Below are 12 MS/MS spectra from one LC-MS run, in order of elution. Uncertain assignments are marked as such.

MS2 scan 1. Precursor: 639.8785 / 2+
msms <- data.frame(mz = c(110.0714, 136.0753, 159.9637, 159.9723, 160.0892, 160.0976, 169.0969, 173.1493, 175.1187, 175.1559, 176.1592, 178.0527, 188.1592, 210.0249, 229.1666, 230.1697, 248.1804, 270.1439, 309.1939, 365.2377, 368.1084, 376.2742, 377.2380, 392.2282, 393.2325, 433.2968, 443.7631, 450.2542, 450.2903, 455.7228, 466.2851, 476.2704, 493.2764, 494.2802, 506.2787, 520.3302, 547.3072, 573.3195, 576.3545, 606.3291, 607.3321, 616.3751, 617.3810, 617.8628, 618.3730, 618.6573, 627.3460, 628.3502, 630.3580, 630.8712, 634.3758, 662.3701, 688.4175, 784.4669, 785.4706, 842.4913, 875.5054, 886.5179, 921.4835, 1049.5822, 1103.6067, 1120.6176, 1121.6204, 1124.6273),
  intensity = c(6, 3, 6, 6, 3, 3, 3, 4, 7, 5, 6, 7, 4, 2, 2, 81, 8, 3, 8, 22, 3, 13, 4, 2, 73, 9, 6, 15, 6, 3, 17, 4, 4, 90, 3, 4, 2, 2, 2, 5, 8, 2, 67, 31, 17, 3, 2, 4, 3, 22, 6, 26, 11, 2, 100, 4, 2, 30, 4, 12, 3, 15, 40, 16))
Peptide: (+229.16)-YTPAPSGK(+229.16) [almost certain]
Formula: C53[13C]8H97N11[15N]2O16; Error: +3.1 ppm; Backbone bonds with an ion: 7 of 7; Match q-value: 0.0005
Assignments: 136.08 imm(Y), 169.10 int(PA), 230.17 cleaved tag, 270.14 int(TPA), 309.19 y4^2, 365.24 a1, 376.27 y1, 393.23 b1, 433.30 y2, 443.76 y7^2, 466.29 a2, 476.27 b2-18, 494.28 b2, 520.33 y3, 573.32 b3-18, 617.38 y4, 630.87 parent-18^2, 634.38 a4, 662.37 b4, 688.42 y5, 785.47 y6, 886.52 y7

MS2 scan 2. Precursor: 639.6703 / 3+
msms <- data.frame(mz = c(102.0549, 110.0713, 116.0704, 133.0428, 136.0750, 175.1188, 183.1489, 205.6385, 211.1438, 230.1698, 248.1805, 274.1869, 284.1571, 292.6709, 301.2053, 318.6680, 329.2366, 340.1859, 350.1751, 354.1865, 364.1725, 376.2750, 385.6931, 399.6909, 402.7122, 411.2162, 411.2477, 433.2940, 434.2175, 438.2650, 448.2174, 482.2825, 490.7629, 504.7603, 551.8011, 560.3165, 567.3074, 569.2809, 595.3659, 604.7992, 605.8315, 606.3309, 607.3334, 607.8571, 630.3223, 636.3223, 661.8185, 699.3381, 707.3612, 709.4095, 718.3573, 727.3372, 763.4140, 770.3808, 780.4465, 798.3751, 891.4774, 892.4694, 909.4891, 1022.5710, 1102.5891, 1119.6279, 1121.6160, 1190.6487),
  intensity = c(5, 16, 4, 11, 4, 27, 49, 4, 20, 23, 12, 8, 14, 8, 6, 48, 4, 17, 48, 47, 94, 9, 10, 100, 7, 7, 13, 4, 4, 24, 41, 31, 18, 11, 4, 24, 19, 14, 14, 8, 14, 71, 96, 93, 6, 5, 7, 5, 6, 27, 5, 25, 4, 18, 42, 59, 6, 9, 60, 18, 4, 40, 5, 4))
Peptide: (+229.16)-AHEC(+57.02)APIEANLAHVR [almost certain]
Formula: C79[13C]4H134N25[15N]O24S; Error: +0.1 ppm; Backbone bonds with an ion: 14 of 14; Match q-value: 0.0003
Assignments: 102.05 imm(E), 110.07 imm(H), 133.04 imm(C(cam)), 175.12 y1, 183.15 int(PI-28), 211.14 int(PI), 230.17 cleaved tag, 274.19 y2, 284.16 b3^2, 301.21 b1, 340.19 int(PIE), 364.17 b4^2, 399.69 b5^2, 411.25 y3, 438.27 b2, 448.22 b6^2, 482.28 y4, 504.76 b7^2, 551.80 y10-17^2, 560.32 y10^2, 567.31 b3, 569.28 b8^2, 595.37 y5, 604.80 b9^2, 661.82 b10^2, 699.34 a4, 709.41 y6, 718.36 b11^2, 727.34 b4, 763.41 y7-17, 770.38 a5, 780.45 y7, 798.38 b5, 891.48 y8-18, 892.47 y8-17, 909.49 y8, 1022.57 y9, 1102.59 y10-17, 1119.63 y10

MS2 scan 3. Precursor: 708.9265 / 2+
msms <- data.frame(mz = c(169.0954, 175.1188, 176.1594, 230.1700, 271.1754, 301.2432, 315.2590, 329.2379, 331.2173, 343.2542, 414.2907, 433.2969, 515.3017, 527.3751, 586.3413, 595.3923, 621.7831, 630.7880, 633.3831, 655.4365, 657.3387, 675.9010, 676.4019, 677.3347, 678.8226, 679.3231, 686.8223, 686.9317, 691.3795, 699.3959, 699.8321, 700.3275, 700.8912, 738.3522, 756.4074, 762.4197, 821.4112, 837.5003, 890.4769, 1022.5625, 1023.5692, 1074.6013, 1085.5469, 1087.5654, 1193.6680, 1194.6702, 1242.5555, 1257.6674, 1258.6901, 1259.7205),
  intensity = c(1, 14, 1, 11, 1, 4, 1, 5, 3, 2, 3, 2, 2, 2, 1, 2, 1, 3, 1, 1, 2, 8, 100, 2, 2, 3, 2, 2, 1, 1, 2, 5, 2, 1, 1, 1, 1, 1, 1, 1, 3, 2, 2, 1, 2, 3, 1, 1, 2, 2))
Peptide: (+229.16)-LAIQAEEGK(+229.16) [highly likely]
Formula: C57[13C]8H111N13[15N]2O19; Error: -0.4 ppm; Backbone bonds with an ion: 6 of 8; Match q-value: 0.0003
Assignments: 230.17 cleaved tag, 315.26 a1, 343.25 b1, 414.29 b2, 433.30 y2, 527.38 b3, 655.44 b4, 691.38 y4, 762.42 y5, 837.50 b6-18, 890.48 y6, 1023.57 b8-18, 1074.60 y8

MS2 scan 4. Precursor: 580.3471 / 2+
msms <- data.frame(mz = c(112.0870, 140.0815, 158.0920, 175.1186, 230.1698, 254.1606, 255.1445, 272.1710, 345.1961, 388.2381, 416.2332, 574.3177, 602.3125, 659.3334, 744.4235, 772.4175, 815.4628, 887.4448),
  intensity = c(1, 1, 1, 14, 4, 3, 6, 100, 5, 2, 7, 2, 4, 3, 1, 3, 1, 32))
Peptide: (+229.16)-EIILETGR [about even]
Assignments: 112.09 imm(R-17), 158.09 y1-17, 175.12 y1, 230.17 cleaved tag

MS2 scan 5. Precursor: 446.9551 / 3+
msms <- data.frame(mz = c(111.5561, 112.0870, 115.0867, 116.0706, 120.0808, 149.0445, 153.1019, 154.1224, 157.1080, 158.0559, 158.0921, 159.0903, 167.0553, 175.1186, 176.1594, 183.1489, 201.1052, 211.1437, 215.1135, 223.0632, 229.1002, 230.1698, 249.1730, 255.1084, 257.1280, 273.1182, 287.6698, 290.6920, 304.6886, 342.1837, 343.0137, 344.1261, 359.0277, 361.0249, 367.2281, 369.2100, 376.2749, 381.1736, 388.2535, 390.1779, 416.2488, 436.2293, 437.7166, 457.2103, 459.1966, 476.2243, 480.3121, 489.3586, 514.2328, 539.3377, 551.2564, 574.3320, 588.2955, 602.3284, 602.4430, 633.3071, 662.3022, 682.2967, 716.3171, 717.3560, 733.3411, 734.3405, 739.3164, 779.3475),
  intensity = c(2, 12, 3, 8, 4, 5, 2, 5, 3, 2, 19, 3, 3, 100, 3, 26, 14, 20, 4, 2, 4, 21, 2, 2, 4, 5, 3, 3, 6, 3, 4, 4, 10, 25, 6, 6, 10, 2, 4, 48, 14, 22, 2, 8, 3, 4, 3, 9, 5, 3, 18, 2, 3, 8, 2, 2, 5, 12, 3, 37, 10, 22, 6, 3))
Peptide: (+229.16)-HLQELLK(+229.16) [highly likely]
Formula: C56[13C]8H109N13[15N]2O15; Error: -0.1 ppm; Backbone bonds with an ion: 6 of 6; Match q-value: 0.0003
Assignments: 230.17 cleaved tag, 304.69 b3^2, 367.23 b1, 369.21 b4^2, 376.27 y1, 480.31 b2, 489.36 y2, 602.44 y3

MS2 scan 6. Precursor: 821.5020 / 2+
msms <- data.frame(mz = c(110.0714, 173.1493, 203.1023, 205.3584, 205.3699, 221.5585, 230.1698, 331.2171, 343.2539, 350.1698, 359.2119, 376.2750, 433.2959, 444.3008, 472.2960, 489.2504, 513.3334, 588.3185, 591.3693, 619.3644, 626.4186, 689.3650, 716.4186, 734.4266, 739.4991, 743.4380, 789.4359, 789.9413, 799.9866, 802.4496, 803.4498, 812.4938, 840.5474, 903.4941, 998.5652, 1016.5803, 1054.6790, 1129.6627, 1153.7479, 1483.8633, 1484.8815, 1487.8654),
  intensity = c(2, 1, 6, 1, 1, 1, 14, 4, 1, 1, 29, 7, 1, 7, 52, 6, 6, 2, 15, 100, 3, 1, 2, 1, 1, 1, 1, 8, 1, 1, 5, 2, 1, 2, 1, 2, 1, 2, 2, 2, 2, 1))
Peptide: (+229.16)-GSDVTLTILHK(+229.16) [highly likely]
Formula: C68[13C]8H130N16[15N]2O21; Error: +1.7 ppm; Backbone bonds with an ion: 8 of 10; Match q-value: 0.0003
Assignments: 110.07 imm(H), 230.17 cleaved tag, 376.28 y1, 489.25 b3, 513.33 y2, 588.32 b4, 626.42 y3, 689.37 b5, 739.50 y4, 802.45 b6, 812.49 parent-18^2, 840.55 y5, 903.49 b7, 998.57 b8-18, 1016.58 b8, 1054.68 y7, 1129.66 b9, 1153.75 y8

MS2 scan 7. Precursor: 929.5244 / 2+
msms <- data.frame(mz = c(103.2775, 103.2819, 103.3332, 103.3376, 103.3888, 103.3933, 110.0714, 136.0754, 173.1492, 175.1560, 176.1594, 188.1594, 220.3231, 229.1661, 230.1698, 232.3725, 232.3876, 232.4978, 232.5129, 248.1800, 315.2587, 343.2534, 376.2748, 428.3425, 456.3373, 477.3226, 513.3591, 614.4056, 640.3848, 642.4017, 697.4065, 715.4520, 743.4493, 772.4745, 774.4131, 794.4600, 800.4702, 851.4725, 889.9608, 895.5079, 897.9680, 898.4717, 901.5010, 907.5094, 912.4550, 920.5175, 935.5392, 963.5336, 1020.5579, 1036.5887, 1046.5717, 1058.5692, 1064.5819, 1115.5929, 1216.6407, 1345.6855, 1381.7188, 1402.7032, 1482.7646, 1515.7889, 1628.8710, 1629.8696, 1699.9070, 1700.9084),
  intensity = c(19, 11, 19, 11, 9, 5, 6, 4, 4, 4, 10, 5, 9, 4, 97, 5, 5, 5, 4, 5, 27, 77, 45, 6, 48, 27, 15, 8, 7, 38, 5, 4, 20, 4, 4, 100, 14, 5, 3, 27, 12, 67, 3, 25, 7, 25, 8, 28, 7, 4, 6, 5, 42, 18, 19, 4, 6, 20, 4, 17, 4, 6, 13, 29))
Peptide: (+229.16)-LLGETGYTPGYTK(+229.16) [almost certain]
Formula: C80[13C]8H138N16[15N]2O25; Error: +2.8 ppm; Backbone bonds with an ion: 12 of 12; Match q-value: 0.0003
Assignments: 136.08 imm(Y), 230.17 cleaved tag, 315.26 a1, 343.25 b1, 376.27 y1, 428.34 a2, 456.34 b2, 477.32 y2, 513.36 b3, 614.41 a4, 640.38 y3, 642.40 b4, 697.41 y4, 715.45 a5, 743.45 b5, 772.47 a6, 794.46 y5, 800.47 b6, 895.51 y6, 920.52 parent-18^2, 935.54 a7, 963.53 b7, 1036.59 a8, 1046.57 b8-18, 1058.57 y7, 1064.58 b8, 1115.59 y8, 1216.64 y9, 1345.69 y10, 1381.72 b11, 1402.70 y11, 1482.76 b12, 1515.79 y12

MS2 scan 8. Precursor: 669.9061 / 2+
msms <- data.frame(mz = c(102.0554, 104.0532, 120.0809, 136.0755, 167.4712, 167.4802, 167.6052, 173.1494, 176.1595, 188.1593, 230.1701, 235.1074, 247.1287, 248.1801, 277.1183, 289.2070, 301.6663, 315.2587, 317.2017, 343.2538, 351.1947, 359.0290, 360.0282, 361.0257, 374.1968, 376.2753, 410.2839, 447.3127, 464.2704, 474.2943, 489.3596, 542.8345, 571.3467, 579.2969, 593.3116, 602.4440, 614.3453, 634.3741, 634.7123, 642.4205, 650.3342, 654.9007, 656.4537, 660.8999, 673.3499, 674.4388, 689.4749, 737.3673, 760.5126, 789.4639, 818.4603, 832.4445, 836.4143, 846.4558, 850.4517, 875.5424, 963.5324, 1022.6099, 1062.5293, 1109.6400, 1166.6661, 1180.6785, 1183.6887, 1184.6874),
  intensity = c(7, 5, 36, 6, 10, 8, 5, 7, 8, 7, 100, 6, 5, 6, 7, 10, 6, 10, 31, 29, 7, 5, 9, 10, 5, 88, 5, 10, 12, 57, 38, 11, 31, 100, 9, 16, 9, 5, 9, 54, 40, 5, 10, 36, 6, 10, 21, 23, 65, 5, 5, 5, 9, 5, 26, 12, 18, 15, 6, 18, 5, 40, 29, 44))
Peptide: (+229.16)-SFDASLLK(+229.16) [almost certain]
Formula: C56[13C]8H105N11[15N]2O17; Error: +1.2 ppm; Backbone bonds with an ion: 7 of 7; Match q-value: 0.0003
Assignments: 120.08 imm(F), 230.17 cleaved tag, 289.21 a1, 317.20 b1, 376.28 y1, 464.27 b2, 489.36 y2, 579.30 b3, 602.44 y3, 650.33 b4, 660.90 parent-18^2, 689.47 y4, 737.37 b5, 760.51 y5, 832.44 b6-18, 850.45 b6, 875.54 y6, 963.53 b7, 1022.61 y7

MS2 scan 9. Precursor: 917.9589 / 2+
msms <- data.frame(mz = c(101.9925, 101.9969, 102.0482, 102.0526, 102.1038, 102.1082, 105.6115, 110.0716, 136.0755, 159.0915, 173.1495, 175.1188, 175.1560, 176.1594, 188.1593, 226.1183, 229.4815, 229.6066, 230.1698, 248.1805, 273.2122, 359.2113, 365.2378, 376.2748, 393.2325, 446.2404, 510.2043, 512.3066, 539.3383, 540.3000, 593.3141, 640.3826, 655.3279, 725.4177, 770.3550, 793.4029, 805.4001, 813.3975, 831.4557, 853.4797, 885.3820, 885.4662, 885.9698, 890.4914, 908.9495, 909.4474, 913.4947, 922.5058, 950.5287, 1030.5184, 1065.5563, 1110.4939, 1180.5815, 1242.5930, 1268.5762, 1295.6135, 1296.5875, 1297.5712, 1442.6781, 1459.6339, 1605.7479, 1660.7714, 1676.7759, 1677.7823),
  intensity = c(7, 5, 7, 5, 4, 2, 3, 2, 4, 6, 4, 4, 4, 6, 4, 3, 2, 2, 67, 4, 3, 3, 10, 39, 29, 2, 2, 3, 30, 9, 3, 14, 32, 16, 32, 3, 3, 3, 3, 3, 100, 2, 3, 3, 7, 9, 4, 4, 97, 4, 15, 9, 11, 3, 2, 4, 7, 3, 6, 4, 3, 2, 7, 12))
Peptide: (+229.16)-YFDDDPQWYK(+229.16) [almost certain]
Formula: C82[13C]8H121N15[15N]2O24; Error: +2.9 ppm; Backbone bonds with an ion: 9 of 9; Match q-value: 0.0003
Assignments: 136.08 imm(Y), 159.09 imm(W), 226.12 int(PQ), 230.17 cleaved tag, 365.24 a1, 376.27 y1, 393.23 b1, 512.31 a2, 539.34 y2, 540.30 b2, 655.33 b3, 725.42 y3, 770.36 b4, 853.48 y4, 885.38 b5, 908.95 parent-18^2, 909.45 parent-17^2, 950.53 y5, 1065.56 y6, 1110.49 b7, 1180.58 y7, 1295.61 y8, 1442.68 y9, 1459.63 b9

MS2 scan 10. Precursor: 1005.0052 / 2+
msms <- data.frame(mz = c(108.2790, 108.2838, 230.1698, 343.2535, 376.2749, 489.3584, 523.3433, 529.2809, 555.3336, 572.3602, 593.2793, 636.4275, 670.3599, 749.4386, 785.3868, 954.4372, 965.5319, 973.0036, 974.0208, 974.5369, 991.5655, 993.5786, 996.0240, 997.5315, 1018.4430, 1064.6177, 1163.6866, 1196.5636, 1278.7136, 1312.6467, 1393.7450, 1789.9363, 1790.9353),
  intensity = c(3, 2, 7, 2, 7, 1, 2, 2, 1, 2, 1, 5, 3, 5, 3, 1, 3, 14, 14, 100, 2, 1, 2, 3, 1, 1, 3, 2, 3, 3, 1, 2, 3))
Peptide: (+229.16)-TM(+15.99)DYFDIEPEFK(+229.16) [highly likely]
Formula: C87[13C]8H139N15[15N]2O28S; Error: +2.6 ppm; Backbone bonds with an ion: 5 of 11; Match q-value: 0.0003
Assignments: 230.17 cleaved tag, 376.27 y1, 523.34 y2, 529.28 b3-64, 593.28 b3, 749.44 y4, 954.44 b6-64, 973.00 parent-64^2, 974.54 y6-17, 991.57 y6, 1018.44 b6, 1196.56 b8-64

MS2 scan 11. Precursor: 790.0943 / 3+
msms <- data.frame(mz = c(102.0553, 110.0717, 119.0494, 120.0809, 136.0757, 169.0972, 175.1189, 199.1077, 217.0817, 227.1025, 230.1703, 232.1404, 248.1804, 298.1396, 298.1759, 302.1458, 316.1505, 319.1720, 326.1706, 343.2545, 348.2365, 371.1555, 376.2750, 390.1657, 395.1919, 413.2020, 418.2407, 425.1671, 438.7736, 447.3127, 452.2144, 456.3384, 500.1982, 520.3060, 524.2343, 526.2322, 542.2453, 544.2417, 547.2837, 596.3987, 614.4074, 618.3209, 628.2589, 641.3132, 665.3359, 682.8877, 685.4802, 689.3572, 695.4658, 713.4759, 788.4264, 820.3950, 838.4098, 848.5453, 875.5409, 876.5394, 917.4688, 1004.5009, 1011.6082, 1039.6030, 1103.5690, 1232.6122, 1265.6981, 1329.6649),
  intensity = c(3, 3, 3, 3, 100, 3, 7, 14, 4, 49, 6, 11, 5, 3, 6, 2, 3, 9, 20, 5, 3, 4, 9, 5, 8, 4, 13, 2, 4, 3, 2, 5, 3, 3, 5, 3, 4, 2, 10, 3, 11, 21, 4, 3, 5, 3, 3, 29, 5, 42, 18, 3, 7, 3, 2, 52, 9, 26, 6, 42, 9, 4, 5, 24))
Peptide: (+229.16)-LIGTVYYPEVSEVAAEVSGR [almost certain]
Formula: C104[13C]4H171N24[15N]O34; Error: +3.6 ppm; Backbone bonds with an ion: 18 of 19; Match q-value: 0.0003
Assignments: 102.06 imm(E), 136.08 imm(Y), 175.12 y1, 199.11 int(PE-28), 217.08 int(SE), 227.10 int(PE), 230.17 cleaved tag, 232.14 y2, 298.14 int(EVS-18), 302.15 y3-17, 316.15 int(EVS), 319.17 y3, 326.17 int(PEV), 343.25 b1, 390.17 int(YPE), 413.20 int(PEVS), 418.24 y4, 456.34 b2, 542.25 int(PEVSE), 547.28 y5, 596.40 b4-18, 614.41 b4, 618.32 y6, 641.31 int(PEVSEV), 665.34 y13^2, 685.48 a5, 689.36 y7, 695.47 b5-18, 713.48 b5, 788.43 y8, 848.55 a6, 876.54 b6, 917.47 y9, 1004.50 y10, 1011.61 a7, 1039.60 b7, 1103.57 y11, 1232.61 y12, 1265.70 b9, 1329.66 y13

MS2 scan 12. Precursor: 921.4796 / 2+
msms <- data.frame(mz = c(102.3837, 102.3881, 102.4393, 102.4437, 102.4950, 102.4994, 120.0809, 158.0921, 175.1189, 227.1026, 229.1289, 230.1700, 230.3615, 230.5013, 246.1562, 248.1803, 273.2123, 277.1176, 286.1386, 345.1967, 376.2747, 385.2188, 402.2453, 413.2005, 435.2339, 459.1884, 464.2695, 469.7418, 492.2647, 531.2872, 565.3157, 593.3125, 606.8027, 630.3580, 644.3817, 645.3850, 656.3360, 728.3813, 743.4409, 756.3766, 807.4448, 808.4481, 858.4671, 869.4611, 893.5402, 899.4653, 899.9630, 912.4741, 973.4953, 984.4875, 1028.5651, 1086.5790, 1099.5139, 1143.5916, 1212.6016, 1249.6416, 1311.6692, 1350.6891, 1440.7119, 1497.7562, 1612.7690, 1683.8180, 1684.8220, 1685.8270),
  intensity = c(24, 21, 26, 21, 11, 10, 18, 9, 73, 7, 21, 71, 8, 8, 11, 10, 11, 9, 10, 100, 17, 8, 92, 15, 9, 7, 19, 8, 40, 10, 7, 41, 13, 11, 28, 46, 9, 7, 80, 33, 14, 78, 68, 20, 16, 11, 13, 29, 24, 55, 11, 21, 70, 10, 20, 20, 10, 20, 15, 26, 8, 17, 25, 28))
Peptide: (+229.16)-DFTYIDDIVEGVAR [almost certain]
Formula: C80[13C]4H129N18[15N]O27; Error: +2.0 ppm; Backbone bonds with an ion: 12 of 13; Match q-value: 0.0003
Assignments: 120.08 imm(F), 158.09 y1-17, 175.12 y1, 229.13 y2-17, 230.17 cleaved tag, 246.16 y2, 286.14 int(VEG), 345.20 b1, 385.22 y4-17, 402.25 y4, 464.27 a2, 492.26 b2, 531.29 y5, 565.32 a3, 593.31 b3, 630.36 y6, 728.38 a4, 743.44 y7, 756.38 b4, 858.47 y8, 869.46 b5, 912.47 parent-18^2, 973.50 y9, 984.49 b6, 1086.58 y10, 1099.51 b7, 1212.60 b8, 1249.64 y11, 1311.67 b9, 1350.69 y12, 1440.71 b10

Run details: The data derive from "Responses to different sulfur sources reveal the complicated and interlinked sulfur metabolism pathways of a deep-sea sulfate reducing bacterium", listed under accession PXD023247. organism=Oceanidesulfovibrio marinus. Sample conditions: run type: fraction series; strain: CS1; material: cells. Proteins were proteolysed with trypsin. Precursors were fragmented using HCD; instrument: Q Exactive Plus.